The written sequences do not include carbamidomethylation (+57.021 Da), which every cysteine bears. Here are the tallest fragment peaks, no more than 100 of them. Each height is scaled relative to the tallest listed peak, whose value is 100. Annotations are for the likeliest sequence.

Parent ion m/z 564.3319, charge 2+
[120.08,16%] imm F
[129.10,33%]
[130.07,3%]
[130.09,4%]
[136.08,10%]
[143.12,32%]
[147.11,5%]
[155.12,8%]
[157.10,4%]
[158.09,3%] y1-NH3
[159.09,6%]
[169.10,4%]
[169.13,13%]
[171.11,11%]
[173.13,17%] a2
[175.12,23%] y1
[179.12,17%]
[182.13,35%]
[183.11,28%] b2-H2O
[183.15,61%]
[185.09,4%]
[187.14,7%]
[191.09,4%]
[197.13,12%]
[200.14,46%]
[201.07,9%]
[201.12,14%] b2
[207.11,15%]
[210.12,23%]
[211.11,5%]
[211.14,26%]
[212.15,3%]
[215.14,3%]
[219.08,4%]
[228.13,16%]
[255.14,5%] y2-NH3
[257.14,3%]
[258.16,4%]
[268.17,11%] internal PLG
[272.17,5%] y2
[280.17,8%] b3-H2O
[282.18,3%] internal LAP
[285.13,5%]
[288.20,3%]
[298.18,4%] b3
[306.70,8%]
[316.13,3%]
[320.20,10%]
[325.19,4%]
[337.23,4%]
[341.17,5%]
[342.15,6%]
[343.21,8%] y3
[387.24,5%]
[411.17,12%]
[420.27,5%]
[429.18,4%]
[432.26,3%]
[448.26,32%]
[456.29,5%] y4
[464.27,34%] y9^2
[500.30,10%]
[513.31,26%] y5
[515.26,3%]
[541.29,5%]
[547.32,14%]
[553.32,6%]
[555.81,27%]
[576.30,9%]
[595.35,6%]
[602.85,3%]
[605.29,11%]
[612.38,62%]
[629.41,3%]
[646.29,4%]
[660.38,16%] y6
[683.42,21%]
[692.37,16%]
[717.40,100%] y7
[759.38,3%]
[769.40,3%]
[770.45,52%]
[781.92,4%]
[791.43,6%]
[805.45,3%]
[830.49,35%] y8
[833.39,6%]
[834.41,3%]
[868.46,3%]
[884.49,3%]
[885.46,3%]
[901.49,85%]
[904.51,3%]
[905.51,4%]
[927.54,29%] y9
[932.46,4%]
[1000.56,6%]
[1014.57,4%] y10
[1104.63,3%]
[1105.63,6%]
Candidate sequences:
* LSPLGFGLAPR | 99%
Modifications: none | Calculated monoisotopic mass: 1126.6499 Da | Mass error: -0.6 ppm | Intensity explained: 30% | Cleavages seen: 10 of 10 | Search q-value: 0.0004 | Precursor neutral mass: 1126.649 Da | Order not shown by the fragments: none

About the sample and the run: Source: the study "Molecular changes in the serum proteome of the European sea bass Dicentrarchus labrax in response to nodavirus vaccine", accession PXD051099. Species of origin: Dicentrarchus labrax. The study characterises the serum proteome of European sea bass by shotgun proteomics and compares serum from fish vaccinated against red-spotted grouper nervous necrosis nodavirus (RGNNV) with serum from unvaccinated fish. Sample conditions: material: blood serum. Proteolytic enzyme: trypsin. Which instrument? Orbitrap Exploris 480.